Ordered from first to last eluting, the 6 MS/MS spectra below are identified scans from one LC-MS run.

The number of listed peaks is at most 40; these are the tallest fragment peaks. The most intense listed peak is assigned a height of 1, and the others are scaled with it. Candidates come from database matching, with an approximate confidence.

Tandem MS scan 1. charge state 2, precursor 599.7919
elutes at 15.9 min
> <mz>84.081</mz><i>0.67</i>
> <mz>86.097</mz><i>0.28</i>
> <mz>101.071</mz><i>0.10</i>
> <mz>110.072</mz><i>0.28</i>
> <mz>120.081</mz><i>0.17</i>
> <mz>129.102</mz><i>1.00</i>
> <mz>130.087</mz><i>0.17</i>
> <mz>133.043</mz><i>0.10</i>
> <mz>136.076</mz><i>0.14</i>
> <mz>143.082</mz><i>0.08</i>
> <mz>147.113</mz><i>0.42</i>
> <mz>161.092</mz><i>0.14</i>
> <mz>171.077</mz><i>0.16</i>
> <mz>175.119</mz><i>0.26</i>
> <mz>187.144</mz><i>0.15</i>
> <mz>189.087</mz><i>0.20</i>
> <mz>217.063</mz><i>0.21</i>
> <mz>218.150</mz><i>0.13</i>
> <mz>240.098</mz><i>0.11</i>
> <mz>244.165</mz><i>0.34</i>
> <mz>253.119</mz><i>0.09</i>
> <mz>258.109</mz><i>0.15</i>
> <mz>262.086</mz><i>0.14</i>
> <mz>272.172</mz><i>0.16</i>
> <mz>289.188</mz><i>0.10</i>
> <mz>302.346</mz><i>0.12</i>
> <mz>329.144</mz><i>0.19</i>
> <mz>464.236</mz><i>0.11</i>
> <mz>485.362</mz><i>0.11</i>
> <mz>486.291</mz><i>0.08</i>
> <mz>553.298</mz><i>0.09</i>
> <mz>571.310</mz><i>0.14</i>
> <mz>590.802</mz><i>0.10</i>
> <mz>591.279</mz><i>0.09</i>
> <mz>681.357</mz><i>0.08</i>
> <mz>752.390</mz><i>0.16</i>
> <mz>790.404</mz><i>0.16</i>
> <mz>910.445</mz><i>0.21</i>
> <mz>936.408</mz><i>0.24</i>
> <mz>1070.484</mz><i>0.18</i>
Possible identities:
* TSEQAQSAFTK selected as M+1 (0.99)
Monoisotopic mass: 1196.5673 Da | Explained intensity: 45% | Cleavages seen: 5 of 10 | Residues the ladder does not order: T1-S2, E3-Q4, S7-T10
Identified fragments:
> <mz>84.081</mz><i>0.67</i> "imm K-17"
> <mz>86.097</mz><i>0.28</i> "?"
> <mz>101.071</mz><i>0.10</i> "imm Q"
> <mz>110.072</mz><i>0.28</i> "?"
> <mz>120.081</mz><i>0.17</i> "imm F"
> <mz>129.102</mz><i>1.00</i> "y1-18"
> <mz>130.087</mz><i>0.17</i> "y1-17"
> <mz>133.043</mz><i>0.10</i> "?"
> <mz>136.076</mz><i>0.14</i> "?"
> <mz>143.082</mz><i>0.08</i> "?"
> <mz>147.113</mz><i>0.42</i> "y1"
> <mz>161.092</mz><i>0.14</i> "a2"
> <mz>171.077</mz><i>0.16</i> "b2-18"
> <mz>175.119</mz><i>0.26</i> "?"
> <mz>187.144</mz><i>0.15</i> "?"
> <mz>189.087</mz><i>0.20</i> "b2"
> <mz>217.063</mz><i>0.21</i> "?"
> <mz>218.150</mz><i>0.13</i> "?"
> <mz>240.098</mz><i>0.11</i> "?"
> <mz>244.165</mz><i>0.34</i> "?"
> <mz>253.119</mz><i>0.09</i> "?"
> <mz>258.109</mz><i>0.15</i> "?"
> <mz>262.086</mz><i>0.14</i> "?"
> <mz>272.172</mz><i>0.16</i> "?"
> <mz>289.188</mz><i>0.10</i> "?"
> <mz>302.346</mz><i>0.12</i> "?"
> <mz>329.144</mz><i>0.19</i> "int(EQA)"
> <mz>464.236</mz><i>0.11</i> "?"
> <mz>485.362</mz><i>0.11</i> "?"
> <mz>486.291</mz><i>0.08</i> "?"
> <mz>553.298</mz><i>0.09</i> "y5"
> <mz>571.310</mz><i>0.14</i> "?"
> <mz>590.802</mz><i>0.10</i> "?"
> <mz>591.279</mz><i>0.09</i> "?"
> <mz>681.357</mz><i>0.08</i> "y6"
> <mz>752.390</mz><i>0.16</i> "y7"
> <mz>790.404</mz><i>0.16</i> "?"
> <mz>910.445</mz><i>0.21</i> "?"
> <mz>936.408</mz><i>0.24</i> "?"
> <mz>1070.484</mz><i>0.18</i> "?"

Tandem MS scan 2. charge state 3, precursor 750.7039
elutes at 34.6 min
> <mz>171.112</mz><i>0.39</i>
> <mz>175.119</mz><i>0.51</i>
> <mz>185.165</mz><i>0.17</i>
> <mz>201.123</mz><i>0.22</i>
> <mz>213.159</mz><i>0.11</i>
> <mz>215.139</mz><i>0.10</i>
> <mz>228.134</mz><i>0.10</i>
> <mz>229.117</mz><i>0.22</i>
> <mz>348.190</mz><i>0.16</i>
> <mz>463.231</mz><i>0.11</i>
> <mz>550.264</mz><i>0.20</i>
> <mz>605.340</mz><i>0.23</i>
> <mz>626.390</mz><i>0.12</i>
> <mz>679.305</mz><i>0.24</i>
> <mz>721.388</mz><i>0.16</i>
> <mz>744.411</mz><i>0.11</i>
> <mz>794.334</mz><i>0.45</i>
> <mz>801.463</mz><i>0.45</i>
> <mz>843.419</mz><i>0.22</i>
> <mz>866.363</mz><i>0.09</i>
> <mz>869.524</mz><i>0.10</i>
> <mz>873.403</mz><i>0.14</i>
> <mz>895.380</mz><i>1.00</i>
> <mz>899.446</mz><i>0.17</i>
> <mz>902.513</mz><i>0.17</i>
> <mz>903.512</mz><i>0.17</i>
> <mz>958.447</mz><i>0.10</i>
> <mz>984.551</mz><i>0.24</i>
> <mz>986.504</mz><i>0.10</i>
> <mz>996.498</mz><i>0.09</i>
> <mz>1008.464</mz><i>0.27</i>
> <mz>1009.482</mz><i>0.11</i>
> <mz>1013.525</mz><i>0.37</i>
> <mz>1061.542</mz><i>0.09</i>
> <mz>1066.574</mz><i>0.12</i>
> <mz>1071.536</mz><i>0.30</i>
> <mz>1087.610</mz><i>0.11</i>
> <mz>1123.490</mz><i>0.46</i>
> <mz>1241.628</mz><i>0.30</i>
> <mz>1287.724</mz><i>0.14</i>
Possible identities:
* AVLDKVNSGEIDITDESC(cam)GVK selected as M+1 (0.99)
Monoisotopic mass: 2248.0893 Da | Explained intensity: 54% | Cleavages seen: 10 of 20 | Residues the ladder does not order: A1-V2, L3-V6, N7-E10, C18-K21
Identified fragments:
> <mz>171.112</mz><i>0.39</i> "b2"
> <mz>175.119</mz><i>0.51</i> "?"
> <mz>185.165</mz><i>0.17</i> "int(VL-28)"
> <mz>201.123</mz><i>0.22</i> "int(LD-28)"
> <mz>213.159</mz><i>0.11</i> "int(VL)"
> <mz>215.139</mz><i>0.10</i> "int(IT)"
> <mz>228.134</mz><i>0.10</i> "?"
> <mz>229.117</mz><i>0.22</i> "int(LD)"
> <mz>348.190</mz><i>0.16</i> "?"
> <mz>463.231</mz><i>0.11</i> "y4"
> <mz>550.264</mz><i>0.20</i> "y5"
> <mz>605.340</mz><i>0.23</i> "?"
> <mz>626.390</mz><i>0.12</i> "b6"
> <mz>679.305</mz><i>0.24</i> "y6"
> <mz>721.388</mz><i>0.16</i> "?"
> <mz>744.411</mz><i>0.11</i> "?"
> <mz>794.334</mz><i>0.45</i> "y7"
> <mz>801.463</mz><i>0.45</i> "?"
> <mz>843.419</mz><i>0.22</i> "?"
> <mz>866.363</mz><i>0.09</i> "?"
> <mz>869.524</mz><i>0.10</i> "?"
> <mz>873.403</mz><i>0.14</i> "?"
> <mz>895.380</mz><i>1.00</i> "y8"
> <mz>899.446</mz><i>0.17</i> "?"
> <mz>902.513</mz><i>0.17</i> "?"
> <mz>903.512</mz><i>0.17</i> "?"
> <mz>958.447</mz><i>0.10</i> "?"
> <mz>984.551</mz><i>0.24</i> "?"
> <mz>986.504</mz><i>0.10</i> "?"
> <mz>996.498</mz><i>0.09</i> "b10-17"
> <mz>1008.464</mz><i>0.27</i> "y9"
> <mz>1009.482</mz><i>0.11</i> "?"
> <mz>1013.525</mz><i>0.37</i> "b10"
> <mz>1061.542</mz><i>0.09</i> "?"
> <mz>1066.574</mz><i>0.12</i> "?"
> <mz>1071.536</mz><i>0.30</i> "?"
> <mz>1087.610</mz><i>0.11</i> "?"
> <mz>1123.490</mz><i>0.46</i> "y10"
> <mz>1241.628</mz><i>0.30</i> "b12"
> <mz>1287.724</mz><i>0.14</i> "?"

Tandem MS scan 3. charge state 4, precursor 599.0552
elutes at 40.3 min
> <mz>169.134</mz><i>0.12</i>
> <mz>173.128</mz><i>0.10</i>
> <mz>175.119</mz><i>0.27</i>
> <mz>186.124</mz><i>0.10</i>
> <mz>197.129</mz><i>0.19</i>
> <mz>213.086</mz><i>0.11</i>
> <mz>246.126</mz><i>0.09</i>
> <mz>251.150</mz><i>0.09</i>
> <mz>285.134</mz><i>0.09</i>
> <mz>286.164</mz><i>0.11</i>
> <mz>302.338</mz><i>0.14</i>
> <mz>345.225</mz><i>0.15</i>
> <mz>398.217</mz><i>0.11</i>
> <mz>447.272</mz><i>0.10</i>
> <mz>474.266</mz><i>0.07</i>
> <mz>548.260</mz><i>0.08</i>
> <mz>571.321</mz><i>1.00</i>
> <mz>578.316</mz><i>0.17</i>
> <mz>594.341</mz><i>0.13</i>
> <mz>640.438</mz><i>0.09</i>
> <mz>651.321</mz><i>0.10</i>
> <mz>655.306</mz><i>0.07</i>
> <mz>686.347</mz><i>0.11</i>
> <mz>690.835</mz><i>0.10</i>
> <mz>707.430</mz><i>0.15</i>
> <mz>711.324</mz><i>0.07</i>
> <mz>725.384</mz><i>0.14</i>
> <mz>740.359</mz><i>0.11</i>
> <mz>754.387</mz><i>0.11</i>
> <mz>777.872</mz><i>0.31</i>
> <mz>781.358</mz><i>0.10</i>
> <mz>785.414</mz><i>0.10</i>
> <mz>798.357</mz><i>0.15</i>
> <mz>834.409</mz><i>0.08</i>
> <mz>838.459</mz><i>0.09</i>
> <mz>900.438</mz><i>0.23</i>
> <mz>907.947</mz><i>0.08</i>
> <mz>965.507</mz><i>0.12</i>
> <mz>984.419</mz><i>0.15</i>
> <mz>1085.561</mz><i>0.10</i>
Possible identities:
* MPVIHFLPDEQGKDVDPEVAR selected as M+1 (0.99)
Monoisotopic mass: 2391.1893 Da | Explained intensity: 75% | Cleavages seen: 13 of 20 | Residues the ladder does not order: P2-I4, P8-Q11, G12-K13, V19-A20
Identified fragments:
> <mz>169.134</mz><i>0.12</i> "int(PV-28)"
> <mz>173.128</mz><i>0.10</i> "?"
> <mz>175.119</mz><i>0.27</i> "y1"
> <mz>186.124</mz><i>0.10</i> "int(GK)"
> <mz>197.129</mz><i>0.19</i> "int(PV)"
> <mz>213.086</mz><i>0.11</i> "int(PD)"
> <mz>246.126</mz><i>0.09</i> "?"
> <mz>251.150</mz><i>0.09</i> "int(IH)"
> <mz>285.134</mz><i>0.09</i> "int(HF)"
> <mz>286.164</mz><i>0.11</i> "y5^2"
> <mz>302.338</mz><i>0.14</i> "?"
> <mz>345.225</mz><i>0.15</i> "y3"
> <mz>398.217</mz><i>0.11</i> "int(IHF)"
> <mz>447.272</mz><i>0.10</i> "int(PVIH)"
> <mz>474.266</mz><i>0.07</i> "y4"
> <mz>548.260</mz><i>0.08</i> "?"
> <mz>571.321</mz><i>1.00</i> "y5"
> <mz>578.316</mz><i>0.17</i> "b5"
> <mz>594.341</mz><i>0.13</i> "int(PVIHF)"
> <mz>640.438</mz><i>0.09</i> "?"
> <mz>651.321</mz><i>0.10</i> "y17^3"
> <mz>655.306</mz><i>0.07</i> "int(PDEQGK)"
> <mz>686.347</mz><i>0.11</i> "y6"
> <mz>690.835</mz><i>0.10</i> "?"
> <mz>707.430</mz><i>0.15</i> "?"
> <mz>711.324</mz><i>0.07</i> "?"
> <mz>725.384</mz><i>0.14</i> "b6"
> <mz>740.359</mz><i>0.11</i> "?"
> <mz>754.387</mz><i>0.11</i> "y20^3"
> <mz>777.872</mz><i>0.31</i> "y14^2"
> <mz>781.358</mz><i>0.10</i> "?"
> <mz>785.414</mz><i>0.10</i> "y7"
> <mz>798.357</mz><i>0.15</i> "?"
> <mz>834.409</mz><i>0.08</i> "y15^2"
> <mz>838.459</mz><i>0.09</i> "b7"
> <mz>900.438</mz><i>0.23</i> "y8"
> <mz>907.947</mz><i>0.08</i> "y16^2"
> <mz>965.507</mz><i>0.12</i> "?"
> <mz>984.419</mz><i>0.15</i> "?"
> <mz>1085.561</mz><i>0.10</i> "y10"

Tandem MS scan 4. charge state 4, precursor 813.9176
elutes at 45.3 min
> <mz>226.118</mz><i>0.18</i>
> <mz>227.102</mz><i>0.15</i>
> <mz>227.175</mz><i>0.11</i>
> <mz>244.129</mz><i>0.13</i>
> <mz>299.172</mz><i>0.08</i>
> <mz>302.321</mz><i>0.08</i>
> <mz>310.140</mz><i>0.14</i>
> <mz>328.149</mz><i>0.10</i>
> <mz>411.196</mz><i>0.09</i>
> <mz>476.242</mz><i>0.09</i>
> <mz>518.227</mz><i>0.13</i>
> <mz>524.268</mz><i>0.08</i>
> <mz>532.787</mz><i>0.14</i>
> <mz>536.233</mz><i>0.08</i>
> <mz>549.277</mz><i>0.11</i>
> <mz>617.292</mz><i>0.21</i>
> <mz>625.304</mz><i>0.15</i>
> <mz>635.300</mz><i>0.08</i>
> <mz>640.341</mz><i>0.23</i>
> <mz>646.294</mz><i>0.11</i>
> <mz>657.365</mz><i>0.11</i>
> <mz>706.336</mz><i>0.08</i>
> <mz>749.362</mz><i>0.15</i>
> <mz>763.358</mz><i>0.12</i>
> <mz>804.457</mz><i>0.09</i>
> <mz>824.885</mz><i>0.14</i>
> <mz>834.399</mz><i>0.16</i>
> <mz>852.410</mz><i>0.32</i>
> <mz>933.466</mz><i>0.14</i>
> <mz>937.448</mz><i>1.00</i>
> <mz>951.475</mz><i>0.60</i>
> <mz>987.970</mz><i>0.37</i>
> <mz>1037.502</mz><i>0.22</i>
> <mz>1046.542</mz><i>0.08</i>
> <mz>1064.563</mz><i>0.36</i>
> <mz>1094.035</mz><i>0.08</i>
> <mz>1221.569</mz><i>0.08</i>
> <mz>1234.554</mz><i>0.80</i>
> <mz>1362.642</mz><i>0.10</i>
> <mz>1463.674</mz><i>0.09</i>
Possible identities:
* EPPETVAGAVILVTPQGQTKPC(cam)EVAELC(cam)TR selected as M+2 (0.90)
Monoisotopic mass: 3249.6373 Da | Explained intensity: 85% | Cleavages seen: 13 of 29 | Residues the ladder does not order: E1-P2, P3-A9, P15-Q16, G17-Q18, P21-V24, A25-E26, L27-R30
Identified fragments:
> <mz>226.118</mz><i>0.18</i> "int(PQ)"
> <mz>227.102</mz><i>0.15</i> "b2"
> <mz>227.175</mz><i>0.11</i> "int(IL)"
> <mz>244.129</mz><i>0.13</i> "?"
> <mz>299.172</mz><i>0.08</i> "int(VAGA)"
> <mz>302.321</mz><i>0.08</i> "?"
> <mz>310.140</mz><i>0.14</i> "int(PET-18)"
> <mz>328.149</mz><i>0.10</i> "int(PET)"
> <mz>411.196</mz><i>0.09</i> "int(PQGQ)"
> <mz>476.242</mz><i>0.09</i> "?"
> <mz>518.227</mz><i>0.13</i> "?"
> <mz>524.268</mz><i>0.08</i> "int(PPETV)"
> <mz>532.787</mz><i>0.14</i> "?"
> <mz>536.233</mz><i>0.08</i> "b5-18"
> <mz>549.277</mz><i>0.11</i> "y4"
> <mz>617.292</mz><i>0.21</i> "?"
> <mz>625.304</mz><i>0.15</i> "y16^3"
> <mz>635.300</mz><i>0.08</i> "b6-18"
> <mz>640.341</mz><i>0.23</i> "int(PQGQTK)"
> <mz>646.294</mz><i>0.11</i> "?"
> <mz>657.365</mz><i>0.11</i> "?"
> <mz>706.336</mz><i>0.08</i> "b7-18"
> <mz>749.362</mz><i>0.15</i> "y6"
> <mz>763.358</mz><i>0.12</i> "b8-18"
> <mz>804.457</mz><i>0.09</i> "?"
> <mz>824.885</mz><i>0.14</i> "y14^2"
> <mz>834.399</mz><i>0.16</i> "b9-18"
> <mz>852.410</mz><i>0.32</i> "b9"
> <mz>933.466</mz><i>0.14</i> "b10-18"
> <mz>937.448</mz><i>1.00</i> "y16^2"
> <mz>951.475</mz><i>0.60</i> "b10"
> <mz>987.970</mz><i>0.37</i> "y17^2"
> <mz>1037.502</mz><i>0.22</i> "y18^2"
> <mz>1046.542</mz><i>0.08</i> "b11-18"
> <mz>1064.563</mz><i>0.36</i> "b11"
> <mz>1094.035</mz><i>0.08</i> "y19^2"
> <mz>1221.569</mz><i>0.08</i> "?"
> <mz>1234.554</mz><i>0.80</i> "y10"
> <mz>1362.642</mz><i>0.10</i> "y11"
> <mz>1463.674</mz><i>0.09</i> "y12"

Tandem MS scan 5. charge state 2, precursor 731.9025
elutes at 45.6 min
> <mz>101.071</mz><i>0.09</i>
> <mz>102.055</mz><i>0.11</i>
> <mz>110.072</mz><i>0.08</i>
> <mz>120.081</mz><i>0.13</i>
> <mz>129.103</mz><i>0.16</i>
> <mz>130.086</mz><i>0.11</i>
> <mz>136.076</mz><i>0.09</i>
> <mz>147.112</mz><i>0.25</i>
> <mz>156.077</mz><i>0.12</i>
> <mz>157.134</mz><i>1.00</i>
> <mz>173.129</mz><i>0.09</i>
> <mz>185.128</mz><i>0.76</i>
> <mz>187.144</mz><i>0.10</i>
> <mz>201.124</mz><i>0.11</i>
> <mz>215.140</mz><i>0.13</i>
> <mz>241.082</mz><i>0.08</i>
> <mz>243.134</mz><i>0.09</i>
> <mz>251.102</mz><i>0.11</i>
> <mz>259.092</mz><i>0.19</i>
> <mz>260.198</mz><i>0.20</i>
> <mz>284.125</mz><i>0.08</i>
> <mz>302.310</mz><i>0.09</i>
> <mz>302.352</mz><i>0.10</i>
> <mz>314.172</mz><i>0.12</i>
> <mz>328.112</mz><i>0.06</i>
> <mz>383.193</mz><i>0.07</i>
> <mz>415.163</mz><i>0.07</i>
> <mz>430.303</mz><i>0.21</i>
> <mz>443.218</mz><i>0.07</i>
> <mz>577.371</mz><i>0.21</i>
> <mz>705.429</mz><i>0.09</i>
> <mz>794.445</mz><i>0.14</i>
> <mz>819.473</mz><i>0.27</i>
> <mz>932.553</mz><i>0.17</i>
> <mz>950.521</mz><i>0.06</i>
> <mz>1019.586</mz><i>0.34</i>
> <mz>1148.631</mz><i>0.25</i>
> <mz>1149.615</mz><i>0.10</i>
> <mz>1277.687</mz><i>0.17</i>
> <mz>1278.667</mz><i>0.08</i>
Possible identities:
* ALEESLNQFGLLK selected as M+1 (0.99)
Monoisotopic mass: 1460.7875 Da | Explained intensity: 80% | Cleavages seen: 10 of 12 | Residues the ladder does not order: A1-L2, G10-L11
Identified fragments:
> <mz>101.071</mz><i>0.09</i> "imm Q"
> <mz>102.055</mz><i>0.11</i> "imm E"
> <mz>110.072</mz><i>0.08</i> "?"
> <mz>120.081</mz><i>0.13</i> "imm F"
> <mz>129.103</mz><i>0.16</i> "y1-18"
> <mz>130.086</mz><i>0.11</i> "y1-17"
> <mz>136.076</mz><i>0.09</i> "?"
> <mz>147.112</mz><i>0.25</i> "y1"
> <mz>156.077</mz><i>0.12</i> "?"
> <mz>157.134</mz><i>1.00</i> "a2"
> <mz>173.129</mz><i>0.09</i> "int(SL-28)"
> <mz>185.128</mz><i>0.76</i> "b2"
> <mz>187.144</mz><i>0.10</i> "?"
> <mz>201.124</mz><i>0.11</i> "int(SL)"
> <mz>215.140</mz><i>0.13</i> "int(LE-28)"
> <mz>241.082</mz><i>0.08</i> "int(EE-18)"
> <mz>243.134</mz><i>0.09</i> "int(LE)"
> <mz>251.102</mz><i>0.11</i> "?"
> <mz>259.092</mz><i>0.19</i> "int(EE)"
> <mz>260.198</mz><i>0.20</i> "y2"
> <mz>284.125</mz><i>0.08</i> "?"
> <mz>302.310</mz><i>0.09</i> "?"
> <mz>302.352</mz><i>0.10</i> "?"
> <mz>314.172</mz><i>0.12</i> "b3"
> <mz>328.112</mz><i>0.06</i> "?"
> <mz>383.193</mz><i>0.07</i> "?"
> <mz>415.163</mz><i>0.07</i> "?"
> <mz>430.303</mz><i>0.21</i> "y4"
> <mz>443.218</mz><i>0.07</i> "b4"
> <mz>577.371</mz><i>0.21</i> "y5"
> <mz>705.429</mz><i>0.09</i> "y6"
> <mz>794.445</mz><i>0.14</i> "?"
> <mz>819.473</mz><i>0.27</i> "y7"
> <mz>932.553</mz><i>0.17</i> "y8"
> <mz>950.521</mz><i>0.06</i> "?"
> <mz>1019.586</mz><i>0.34</i> "y9"
> <mz>1148.631</mz><i>0.25</i> "y10"
> <mz>1149.615</mz><i>0.10</i> "?"
> <mz>1277.687</mz><i>0.17</i> "y11"
> <mz>1278.667</mz><i>0.08</i> "?"

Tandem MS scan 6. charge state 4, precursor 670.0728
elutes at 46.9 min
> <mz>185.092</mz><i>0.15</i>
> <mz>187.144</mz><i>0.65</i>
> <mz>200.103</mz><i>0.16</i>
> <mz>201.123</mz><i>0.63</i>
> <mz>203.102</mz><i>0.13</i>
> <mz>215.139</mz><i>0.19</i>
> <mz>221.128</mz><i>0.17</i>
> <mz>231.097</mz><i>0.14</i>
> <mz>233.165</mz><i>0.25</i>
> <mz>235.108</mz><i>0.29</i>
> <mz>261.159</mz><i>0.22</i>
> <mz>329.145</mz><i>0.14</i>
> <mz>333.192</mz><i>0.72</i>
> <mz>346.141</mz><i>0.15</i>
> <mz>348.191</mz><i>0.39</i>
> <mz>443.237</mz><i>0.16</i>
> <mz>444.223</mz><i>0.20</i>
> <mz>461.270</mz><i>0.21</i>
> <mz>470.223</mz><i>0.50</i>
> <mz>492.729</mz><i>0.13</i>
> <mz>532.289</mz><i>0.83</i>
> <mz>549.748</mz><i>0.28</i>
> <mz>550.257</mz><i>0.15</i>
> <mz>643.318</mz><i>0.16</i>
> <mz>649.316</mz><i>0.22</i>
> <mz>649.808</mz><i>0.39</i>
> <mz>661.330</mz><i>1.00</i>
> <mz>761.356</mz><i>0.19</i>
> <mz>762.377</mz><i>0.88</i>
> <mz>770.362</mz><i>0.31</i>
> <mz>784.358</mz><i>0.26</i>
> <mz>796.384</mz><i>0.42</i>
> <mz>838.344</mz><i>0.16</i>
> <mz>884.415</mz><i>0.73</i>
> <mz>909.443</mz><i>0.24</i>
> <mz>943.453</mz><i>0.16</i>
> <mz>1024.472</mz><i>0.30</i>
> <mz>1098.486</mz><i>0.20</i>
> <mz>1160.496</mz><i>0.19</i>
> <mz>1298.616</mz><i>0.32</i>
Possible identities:
* SIFLFHAC(cam)AHNPSGIDFTEAQWK selected as M+1 (0.99)
Monoisotopic mass: 2675.2591 Da | Explained intensity: 70% | Cleavages seen: 10 of 22 | Residues the ladder does not order: S1-I2, L4-N11, P12-G14, A20-Q21, W22-K23
Identified fragments:
> <mz>185.092</mz><i>0.15</i> "int(PS)"
> <mz>187.144</mz><i>0.65</i> "?"
> <mz>200.103</mz><i>0.16</i> "int(AQ)"
> <mz>201.123</mz><i>0.63</i> "b2"
> <mz>203.102</mz><i>0.13</i> "int(TE-28)"
> <mz>215.139</mz><i>0.19</i> "?"
> <mz>221.128</mz><i>0.17</i> "?"
> <mz>231.097</mz><i>0.14</i> "int(TE)"
> <mz>233.165</mz><i>0.25</i> "int(IF-28)"
> <mz>235.108</mz><i>0.29</i> "?"
> <mz>261.159</mz><i>0.22</i> "int(IF)"
> <mz>329.145</mz><i>0.14</i> "int(EAQ)"
> <mz>333.192</mz><i>0.72</i> "y2"
> <mz>346.141</mz><i>0.15</i> "?"
> <mz>348.191</mz><i>0.39</i> "b3"
> <mz>443.237</mz><i>0.16</i> "y3-18"
> <mz>444.223</mz><i>0.20</i> "y3-17"
> <mz>461.270</mz><i>0.21</i> "?"
> <mz>470.223</mz><i>0.50</i> "int(PSGID)"
> <mz>492.729</mz><i>0.13</i> "?"
> <mz>532.289</mz><i>0.83</i> "y4"
> <mz>549.748</mz><i>0.28</i> "?"
> <mz>550.257</mz><i>0.15</i> "?"
> <mz>643.318</mz><i>0.16</i> "y5-18"
> <mz>649.316</mz><i>0.22</i> "?"
> <mz>649.808</mz><i>0.39</i> "b11^2"
> <mz>661.330</mz><i>1.00</i> "y5"
> <mz>761.356</mz><i>0.19</i> "b14-18^2"
> <mz>762.377</mz><i>0.88</i> "y6"
> <mz>770.362</mz><i>0.31</i> "b14^2"
> <mz>784.358</mz><i>0.26</i> "?"
> <mz>796.384</mz><i>0.42</i> "?"
> <mz>838.344</mz><i>0.16</i> "?"
> <mz>884.415</mz><i>0.73</i> "b16^2"
> <mz>909.443</mz><i>0.24</i> "y7"
> <mz>943.453</mz><i>0.16</i> "?"
> <mz>1024.472</mz><i>0.30</i> "y8"
> <mz>1098.486</mz><i>0.20</i> "?"
> <mz>1160.496</mz><i>0.19</i> "?"
> <mz>1298.616</mz><i>0.32</i> "b11"

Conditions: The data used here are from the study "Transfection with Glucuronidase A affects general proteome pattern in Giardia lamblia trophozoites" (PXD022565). Material from Giardia duodenalis assemblage B was analysed. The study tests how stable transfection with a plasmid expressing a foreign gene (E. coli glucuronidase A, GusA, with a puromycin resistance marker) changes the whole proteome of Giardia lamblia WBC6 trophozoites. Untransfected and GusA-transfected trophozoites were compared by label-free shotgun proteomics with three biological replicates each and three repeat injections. Trophozoite pellets lysed in 8 M urea, reduced, alkylated, acetone precipitated, trypsin digested; 500 ng injected in triplicate on EASY-nLC 1000 C18 60 min gradient, Q Exactive HF, top-15 data-dependent acquisition. Recorded for this sample: strain: WBC6; material: trophozoites; genotype: wild type (untransfected); medium: modified TYI-S-33. The sample was digested using trypsin. Recorded with HCD fragmentation (instrument: Q Exactive HF).